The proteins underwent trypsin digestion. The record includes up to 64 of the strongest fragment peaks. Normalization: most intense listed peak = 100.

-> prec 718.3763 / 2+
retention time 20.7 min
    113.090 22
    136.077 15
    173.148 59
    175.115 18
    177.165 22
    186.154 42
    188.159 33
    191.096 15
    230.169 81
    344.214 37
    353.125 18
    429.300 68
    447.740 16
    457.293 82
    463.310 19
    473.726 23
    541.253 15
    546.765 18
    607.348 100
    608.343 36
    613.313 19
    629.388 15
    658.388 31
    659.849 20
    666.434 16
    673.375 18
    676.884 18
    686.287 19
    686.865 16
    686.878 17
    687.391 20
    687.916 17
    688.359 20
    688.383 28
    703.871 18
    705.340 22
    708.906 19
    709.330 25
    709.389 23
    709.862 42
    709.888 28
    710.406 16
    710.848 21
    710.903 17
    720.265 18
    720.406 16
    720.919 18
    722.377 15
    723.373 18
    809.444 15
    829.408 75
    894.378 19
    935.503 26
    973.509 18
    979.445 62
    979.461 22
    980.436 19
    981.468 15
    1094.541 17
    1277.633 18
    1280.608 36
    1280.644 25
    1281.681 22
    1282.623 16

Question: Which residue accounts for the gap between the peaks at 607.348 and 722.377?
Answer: Gap of 115.029 observed, consistent with residue mass 115.027 for aspartate (D).

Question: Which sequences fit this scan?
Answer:
1) (+229.16)-NLPC(+57.02)DAC(+57.02)K(+229.16)	probable

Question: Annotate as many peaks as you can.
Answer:
- whole tag, 230.169
- b1, 344.214
- a2, 429.300
- b2, 457.293
- y7²⁺, 546.765
- y3, 607.348
- y4-NH3, 705.340
- precursor-NH3²⁺, 709.862
- y4, 722.377
- b5, 829.408
- y6, 979.461

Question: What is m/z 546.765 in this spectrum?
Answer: The annotation at m/z 546.765 is y7²⁺, which stands for the last 7 residues (LPCDACK), charge 2+.

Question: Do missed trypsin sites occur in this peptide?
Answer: No, none.

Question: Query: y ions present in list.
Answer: y3, y4, y6 and y7.

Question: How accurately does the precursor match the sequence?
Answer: m/z calculated: 718.3755. Resulting error: +1.1 ppm.